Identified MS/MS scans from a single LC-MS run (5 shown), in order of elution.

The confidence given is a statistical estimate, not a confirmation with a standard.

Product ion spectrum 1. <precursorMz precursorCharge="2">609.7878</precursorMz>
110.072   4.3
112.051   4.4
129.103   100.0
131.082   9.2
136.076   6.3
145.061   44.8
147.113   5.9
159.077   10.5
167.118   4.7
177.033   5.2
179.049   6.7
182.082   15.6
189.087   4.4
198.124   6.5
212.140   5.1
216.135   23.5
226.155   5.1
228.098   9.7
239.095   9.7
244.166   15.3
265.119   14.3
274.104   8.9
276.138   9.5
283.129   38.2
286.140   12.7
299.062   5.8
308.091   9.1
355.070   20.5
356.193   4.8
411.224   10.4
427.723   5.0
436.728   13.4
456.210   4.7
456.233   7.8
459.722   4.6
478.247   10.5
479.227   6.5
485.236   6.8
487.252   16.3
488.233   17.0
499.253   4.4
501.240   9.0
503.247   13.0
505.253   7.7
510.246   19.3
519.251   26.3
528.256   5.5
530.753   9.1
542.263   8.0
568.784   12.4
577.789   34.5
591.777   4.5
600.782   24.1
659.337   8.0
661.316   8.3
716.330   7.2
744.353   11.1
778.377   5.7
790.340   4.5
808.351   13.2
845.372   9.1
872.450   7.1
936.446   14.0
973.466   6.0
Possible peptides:
- GTSKESAM[Oxidation]KTY	secure
Mods: oxidation on M8
Molecular formula: C50H83N13O20S
Calculated monoisotopic mass: 1217.5598 Da
Order not shown by the fragments: G1-T2, S6-A7
Peak assignments:
110.072   4.3 <none>
112.051   4.4 <none>
129.103   100.0 <none>
131.082   9.2 <a2>
136.076   6.3 <Imm-Y>
145.061   44.8 <none>
147.113   5.9 <none>
159.077   10.5 <b2>
167.118   4.7 <none>
177.033   5.2 <none>
179.049   6.7 <none>
182.082   15.6 <y1>
189.087   4.4 <none>
198.124   6.5 <none>
212.140   5.1 <none>
216.135   23.5 <none>
226.155   5.1 <none>
228.098   9.7 <b3-H2O>
239.095   9.7 <none>
244.166   15.3 <none>
265.119   14.3 <y2-H2O>
274.104   8.9 <none>
276.138   9.5 <none>
283.129   38.2 <y2>
286.140   12.7 <none>
299.062   5.8 <none>
308.091   9.1 <none>
355.070   20.5 <none>
356.193   4.8 <b4-H2O>
411.224   10.4 <y3>
427.723   5.0 <none>
436.728   13.4 <none>
456.210   4.7 <none>
456.233   7.8 <none>
459.722   4.6 <b9-H2O 2+>
478.247   10.5 <none>
479.227   6.5 <none>
485.236   6.8 <b5-H2O>
487.252   16.3 <none>
488.233   17.0 <none>
499.253   4.4 <none>
501.240   9.0 <none>
503.247   13.0 <b5>
505.253   7.7 <none>
510.246   19.3 <b10-H2O 2+>
519.251   26.3 <b10 2+>
528.256   5.5 <none>
530.753   9.1 <y9 2+>
542.263   8.0 <none>
568.784   12.4 <none>
577.789   34.5 <precursor-CH4SO 2+>
591.777   4.5 <none>
600.782   24.1 <precursor-H2O 2+>
659.337   8.0 <none>
661.316   8.3 <b7>
716.330   7.2 <y6>
744.353   11.1 <b8-CH4SO>
778.377   5.7 <none>
790.340   4.5 <b8-H2O>
808.351   13.2 <b8>
845.372   9.1 <y7>
872.450   7.1 <b9-CH4SO>
936.446   14.0 <b9>
973.466   6.0 <y8>

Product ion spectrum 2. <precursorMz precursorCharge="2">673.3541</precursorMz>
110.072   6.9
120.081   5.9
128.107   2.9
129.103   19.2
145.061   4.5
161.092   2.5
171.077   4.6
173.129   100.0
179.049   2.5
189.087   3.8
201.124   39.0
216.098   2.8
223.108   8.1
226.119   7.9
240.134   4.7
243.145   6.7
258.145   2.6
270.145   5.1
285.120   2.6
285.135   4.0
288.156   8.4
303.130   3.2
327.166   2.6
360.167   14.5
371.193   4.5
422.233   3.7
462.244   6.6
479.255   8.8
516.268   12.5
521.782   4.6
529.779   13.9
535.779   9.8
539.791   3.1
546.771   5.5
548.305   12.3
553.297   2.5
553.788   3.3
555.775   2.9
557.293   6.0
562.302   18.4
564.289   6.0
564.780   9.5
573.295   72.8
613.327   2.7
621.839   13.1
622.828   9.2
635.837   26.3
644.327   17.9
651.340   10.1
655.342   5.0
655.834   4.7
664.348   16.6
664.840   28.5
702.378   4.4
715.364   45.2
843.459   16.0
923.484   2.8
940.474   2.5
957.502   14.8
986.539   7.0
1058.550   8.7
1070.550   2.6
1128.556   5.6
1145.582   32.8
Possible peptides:
- TVSTNKAQRHFG	secure
Mods: none
Molecular formula: C57H92N20O18
Calculated monoisotopic mass: 1344.6898 Da
Order not shown by the fragments: none
Peak assignments:
110.072   6.9 <Imm-H>
120.081   5.9 <Imm-F>
128.107   2.9 <none>
129.103   19.2 <none>
145.061   4.5 <none>
161.092   2.5 <internal ST-CO>
171.077   4.6 <internal ST-H2O>
173.129   100.0 <a2>
179.049   2.5 <none>
189.087   3.8 <internal ST>
201.124   39.0 <b2>
216.098   2.8 <internal TN>
223.108   8.1 <y2>
226.119   7.9 <none>
240.134   4.7 <none>
243.145   6.7 <internal NK>
258.145   2.6 <none>
270.145   5.1 <b3-H2O>
285.120   2.6 <internal STN-H2O>
285.135   4.0 <internal HF>
288.156   8.4 <b3>
303.130   3.2 <internal STN>
327.166   2.6 <none>
360.167   14.5 <y3>
371.193   4.5 <b4-H2O>
422.233   3.7 <y7 2+>
462.244   6.6 <none>
479.255   8.8 <y8 2+>
516.268   12.5 <y4>
521.782   4.6 <none>
529.779   13.9 <y9 2+>
535.779   9.8 <none>
539.791   3.1 <none>
546.771   5.5 <none>
548.305   12.3 <none>
553.297   2.5 <b10-H2O 2+>
553.788   3.3 <b10-NH3 2+>
555.775   2.9 <none>
557.293   6.0 <none>
562.302   18.4 <b10 2+>
564.289   6.0 <y10-H2O 2+>
564.780   9.5 <y10-NH3 2+>
573.295   72.8 <y10 2+>
613.327   2.7 <b6-H2O>
621.839   13.1 <none>
622.828   9.2 <y11 2+>
635.837   26.3 <b11 2+>
644.327   17.9 <y5>
651.340   10.1 <none>
655.342   5.0 <none>
655.834   4.7 <none>
664.348   16.6 <precursor-H2O 2+>
664.840   28.5 <precursor-NH3 2+>
702.378   4.4 <b7>
715.364   45.2 <y6>
843.459   16.0 <y7>
923.484   2.8 <none>
940.474   2.5 <y8-NH3>
957.502   14.8 <y8>
986.539   7.0 <b9>
1058.550   8.7 <y9>
1070.550   2.6 <none>
1128.556   5.6 <y10-NH3>
1145.582   32.8 <y10>

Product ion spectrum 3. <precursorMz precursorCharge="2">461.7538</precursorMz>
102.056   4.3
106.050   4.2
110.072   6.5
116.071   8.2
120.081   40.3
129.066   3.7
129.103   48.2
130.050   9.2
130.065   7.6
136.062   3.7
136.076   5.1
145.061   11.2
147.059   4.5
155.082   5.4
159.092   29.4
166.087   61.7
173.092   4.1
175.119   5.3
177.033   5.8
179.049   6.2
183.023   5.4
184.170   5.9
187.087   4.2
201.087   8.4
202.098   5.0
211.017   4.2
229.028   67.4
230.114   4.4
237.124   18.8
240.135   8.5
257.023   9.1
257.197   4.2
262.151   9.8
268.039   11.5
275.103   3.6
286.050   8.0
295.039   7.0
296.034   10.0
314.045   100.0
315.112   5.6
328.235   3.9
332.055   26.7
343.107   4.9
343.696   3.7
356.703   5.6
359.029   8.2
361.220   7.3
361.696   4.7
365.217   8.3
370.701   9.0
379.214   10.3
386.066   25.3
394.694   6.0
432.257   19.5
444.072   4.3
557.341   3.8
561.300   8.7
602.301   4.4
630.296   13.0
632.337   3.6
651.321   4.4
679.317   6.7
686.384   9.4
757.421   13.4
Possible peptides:
- KKATQEAF	secure
Mods: none
Molecular formula: C41H67N11O13
Calculated monoisotopic mass: 921.4920 Da
Order not shown by the fragments: T4-Q5
Peak assignments:
102.056   4.3 <Imm-E>
106.050   4.2 <none>
110.072   6.5 <none>
116.071   8.2 <none>
120.081   40.3 <Imm-F>
129.066   3.7 <none>
129.103   48.2 <none>
130.050   9.2 <none>
130.065   7.6 <none>
136.062   3.7 <none>
136.076   5.1 <none>
145.061   11.2 <none>
147.059   4.5 <none>
155.082   5.4 <none>
159.092   29.4 <none>
166.087   61.7 <y1>
173.092   4.1 <none>
175.119   5.3 <none>
177.033   5.8 <none>
179.049   6.2 <none>
183.023   5.4 <none>
184.170   5.9 <none>
187.087   4.2 <none>
201.087   8.4 <none>
202.098   5.0 <none>
211.017   4.2 <none>
229.028   67.4 <none>
230.114   4.4 <none>
237.124   18.8 <y2>
240.135   8.5 <none>
257.023   9.1 <none>
257.197   4.2 <b2>
262.151   9.8 <none>
268.039   11.5 <none>
275.103   3.6 <none>
286.050   8.0 <none>
295.039   7.0 <none>
296.034   10.0 <none>
314.045   100.0 <none>
315.112   5.6 <none>
328.235   3.9 <b3>
332.055   26.7 <none>
343.107   4.9 <none>
343.696   3.7 <b6 2+>
356.703   5.6 <none>
359.029   8.2 <none>
361.220   7.3 <none>
361.696   4.7 <none>
365.217   8.3 <none>
370.701   9.0 <b7-NH3 2+>
379.214   10.3 <b7 2+>
386.066   25.3 <none>
394.694   6.0 <none>
432.257   19.5 <none>
444.072   4.3 <none>
557.341   3.8 <b5>
561.300   8.7 <none>
602.301   4.4 <none>
630.296   13.0 <none>
632.337   3.6 <none>
651.321   4.4 <none>
679.317   6.7 <none>
686.384   9.4 <b6>
757.421   13.4 <b7>

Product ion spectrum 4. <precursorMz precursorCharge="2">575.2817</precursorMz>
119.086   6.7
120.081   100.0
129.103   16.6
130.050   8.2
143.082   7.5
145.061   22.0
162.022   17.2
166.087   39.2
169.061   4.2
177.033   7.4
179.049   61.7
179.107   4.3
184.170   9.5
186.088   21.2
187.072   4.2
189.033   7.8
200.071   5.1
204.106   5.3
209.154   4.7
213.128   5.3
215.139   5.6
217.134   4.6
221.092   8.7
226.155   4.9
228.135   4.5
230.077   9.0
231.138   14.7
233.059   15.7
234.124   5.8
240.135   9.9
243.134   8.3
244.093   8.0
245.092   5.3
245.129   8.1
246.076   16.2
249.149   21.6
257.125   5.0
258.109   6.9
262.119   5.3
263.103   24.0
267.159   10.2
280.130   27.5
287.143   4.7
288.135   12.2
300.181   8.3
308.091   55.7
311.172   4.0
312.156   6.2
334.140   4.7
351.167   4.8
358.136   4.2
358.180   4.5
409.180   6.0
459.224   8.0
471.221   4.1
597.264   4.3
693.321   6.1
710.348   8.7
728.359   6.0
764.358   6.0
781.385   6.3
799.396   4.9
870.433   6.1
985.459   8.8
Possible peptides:
- EKNENLAANF	probable
Mods: none
Molecular formula: C49H76N14O18
Calculated monoisotopic mass: 1148.5462 Da
Order not shown by the fragments: E1-L6
Peak assignments:
119.086   6.7 <none>
120.081   100.0 <Imm-F>
129.103   16.6 <none>
130.050   8.2 <none>
143.082   7.5 <none>
145.061   22.0 <none>
162.022   17.2 <none>
166.087   39.2 <y1>
169.061   4.2 <none>
177.033   7.4 <none>
179.049   61.7 <none>
179.107   4.3 <none>
184.170   9.5 <none>
186.088   21.2 <none>
187.072   4.2 <none>
189.033   7.8 <none>
200.071   5.1 <none>
204.106   5.3 <none>
209.154   4.7 <none>
213.128   5.3 <none>
215.139   5.6 <none>
217.134   4.6 <none>
221.092   8.7 <none>
226.155   4.9 <none>
228.135   4.5 <none>
230.077   9.0 <none>
231.138   14.7 <none>
233.059   15.7 <none>
234.124   5.8 <none>
240.135   9.9 <b2-H2O>
243.134   8.3 <none>
244.093   8.0 <none>
245.092   5.3 <none>
245.129   8.1 <none>
246.076   16.2 <none>
249.149   21.6 <none>
257.125   5.0 <internal AAN>
258.109   6.9 <none>
262.119   5.3 <y2-H2O>
263.103   24.0 <y2-NH3>
267.159   10.2 <none>
280.130   27.5 <y2>
287.143   4.7 <none>
288.135   12.2 <none>
300.181   8.3 <none>
308.091   55.7 <none>
311.172   4.0 <none>
312.156   6.2 <none>
334.140   4.7 <y3-NH3>
351.167   4.8 <y3>
358.136   4.2 <internal NEN>
358.180   4.5 <none>
409.180   6.0 <none>
459.224   8.0 <none>
471.221   4.1 <internal NENL>
597.264   4.3 <b5-H2O>
693.321   6.1 <none>
710.348   8.7 <b6-H2O>
728.359   6.0 <b6>
764.358   6.0 <none>
781.385   6.3 <b7-H2O>
799.396   4.9 <b7>
870.433   6.1 <b8>
985.459   8.8 <none>

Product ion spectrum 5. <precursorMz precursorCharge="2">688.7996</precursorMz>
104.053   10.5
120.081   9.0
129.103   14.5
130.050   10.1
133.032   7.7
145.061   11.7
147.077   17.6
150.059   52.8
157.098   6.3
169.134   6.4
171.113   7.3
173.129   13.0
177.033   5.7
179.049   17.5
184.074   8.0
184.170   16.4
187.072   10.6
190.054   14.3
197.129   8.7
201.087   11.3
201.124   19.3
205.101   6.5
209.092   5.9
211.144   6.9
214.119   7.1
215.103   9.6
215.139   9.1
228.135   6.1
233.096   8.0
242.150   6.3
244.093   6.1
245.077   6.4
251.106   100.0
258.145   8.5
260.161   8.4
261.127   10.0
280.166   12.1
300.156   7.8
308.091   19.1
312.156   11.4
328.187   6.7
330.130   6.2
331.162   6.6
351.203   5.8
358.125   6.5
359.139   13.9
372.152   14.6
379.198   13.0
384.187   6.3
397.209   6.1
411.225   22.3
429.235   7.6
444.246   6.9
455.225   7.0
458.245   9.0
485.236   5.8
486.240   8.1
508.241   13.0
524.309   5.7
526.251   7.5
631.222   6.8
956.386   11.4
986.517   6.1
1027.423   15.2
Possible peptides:
- EPVAEEGEDAVTM	secure
Mods: none
Molecular formula: C56H89N13O25S
Calculated monoisotopic mass: 1375.5813 Da
Order not shown by the fragments: E1-A4, E6-D9
Peak assignments:
104.053   10.5 <Imm-M>
120.081   9.0 <none>
129.103   14.5 <none>
130.050   10.1 <none>
133.032   7.7 <none>
145.061   11.7 <none>
147.077   17.6 <none>
150.059   52.8 <y1>
157.098   6.3 <none>
169.134   6.4 <none>
171.113   7.3 <none>
173.129   13.0 <none>
177.033   5.7 <none>
179.049   17.5 <none>
184.074   8.0 <none>
184.170   16.4 <none>
187.072   10.6 <none>
190.054   14.3 <none>
197.129   8.7 <none>
201.087   11.3 <none>
201.124   19.3 <none>
205.101   6.5 <none>
209.092   5.9 <b2-H2O>
211.144   6.9 <none>
214.119   7.1 <none>
215.103   9.6 <none>
215.139   9.1 <none>
228.135   6.1 <none>
233.096   8.0 <y2-H2O>
242.150   6.3 <none>
244.093   6.1 <none>
245.077   6.4 <none>
251.106   100.0 <y2>
258.145   8.5 <none>
260.161   8.4 <none>
261.127   10.0 <none>
280.166   12.1 <none>
300.156   7.8 <internal VAE>
308.091   19.1 <none>
312.156   11.4 <none>
328.187   6.7 <none>
330.130   6.2 <internal AEE>
331.162   6.6 <none>
351.203   5.8 <none>
358.125   6.5 <none>
359.139   13.9 <none>
372.152   14.6 <none>
379.198   13.0 <b4-H2O>
384.187   6.3 <none>
397.209   6.1 <b4>
411.225   22.3 <none>
429.235   7.6 <none>
444.246   6.9 <none>
455.225   7.0 <none>
458.245   9.0 <none>
485.236   5.8 <none>
486.240   8.1 <none>
508.241   13.0 <b5-H2O>
524.309   5.7 <none>
526.251   7.5 <b5>
631.222   6.8 <none>
956.386   11.4 <b9>
986.517   6.1 <none>
1027.423   15.2 <b10>

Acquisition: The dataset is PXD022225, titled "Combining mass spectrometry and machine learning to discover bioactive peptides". Sample: Mus musculus. These peptides were analyzed without prior protease digestion. Fragmentation by HCD.